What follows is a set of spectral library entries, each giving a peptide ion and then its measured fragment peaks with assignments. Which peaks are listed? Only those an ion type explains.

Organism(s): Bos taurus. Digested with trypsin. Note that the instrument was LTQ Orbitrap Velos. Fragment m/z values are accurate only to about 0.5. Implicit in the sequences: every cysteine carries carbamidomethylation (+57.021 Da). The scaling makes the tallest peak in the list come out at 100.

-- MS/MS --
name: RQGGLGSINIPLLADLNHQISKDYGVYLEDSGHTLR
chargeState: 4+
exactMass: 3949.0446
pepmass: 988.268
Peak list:
498.96(23.60%) b10(2+)|670.48(44.24%) y6|769.56(25.70%) b8|785.48(39.61%) y7
883.47(78.34%) b9|914.49(60.02%) y8|915.67(43.33%) y8 isotope|953.50(49.11%) y25(3+)
996.53(44.21%) b10|999.63(25.58%) b19(2+)|1027.54(79.17%) y9|1028.54(23.67%) y9 isotope
1056.24(100.00%) b20(2+)|1094.39(24.86%) b30(3+)|1099.72(24.90%) b21(2+)|1190.61(68.14%) y10
1191.66(32.67%) y10 isotope|1477.97(80.95%) y26(2+)
How sure: near certain